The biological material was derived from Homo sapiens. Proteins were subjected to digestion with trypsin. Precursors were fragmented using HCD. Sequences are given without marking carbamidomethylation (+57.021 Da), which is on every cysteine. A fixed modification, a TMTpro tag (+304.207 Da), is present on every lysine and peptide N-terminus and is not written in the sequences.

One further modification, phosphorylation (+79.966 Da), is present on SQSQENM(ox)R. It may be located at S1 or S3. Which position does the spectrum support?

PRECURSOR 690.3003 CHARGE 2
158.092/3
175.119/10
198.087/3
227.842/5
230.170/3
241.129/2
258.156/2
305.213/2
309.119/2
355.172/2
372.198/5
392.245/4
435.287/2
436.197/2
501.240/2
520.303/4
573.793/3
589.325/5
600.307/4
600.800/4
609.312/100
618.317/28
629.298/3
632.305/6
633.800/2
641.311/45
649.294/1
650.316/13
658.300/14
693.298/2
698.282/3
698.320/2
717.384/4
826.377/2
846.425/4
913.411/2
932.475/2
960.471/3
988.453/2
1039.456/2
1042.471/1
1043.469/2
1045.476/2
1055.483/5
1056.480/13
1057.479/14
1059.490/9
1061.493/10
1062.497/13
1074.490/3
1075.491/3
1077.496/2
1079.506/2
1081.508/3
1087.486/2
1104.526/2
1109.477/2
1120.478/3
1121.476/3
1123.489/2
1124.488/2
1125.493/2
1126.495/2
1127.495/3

b1 at 392.245 and b2 at 520.303 can be explained by S3 but not by S1. Assigned site S3: SQS(ph)QENM(ox)R.

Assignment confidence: secure
Fragment assignments: 175.119 (y1) | 436.197 (y3) | 693.298 (y5) | 392.245 (b1) | 520.303 (b2) | 158.092 (y1-NH3) | 258.156 (y2-CH4SO) | 372.198 (y3-CH4SO) | 501.240 (y4-CH4SO) | 629.298 (y5-CH4SO) | 589.325 (b3-H3PO4) | 717.384 (b4-H3PO4) | 846.425 (b5-H3PO4) | 960.471 (b6-H3PO4) | 641.311 (parent-H3PO4++) | 658.300 (parent-CH4SO++) | 305.213 (whole tag)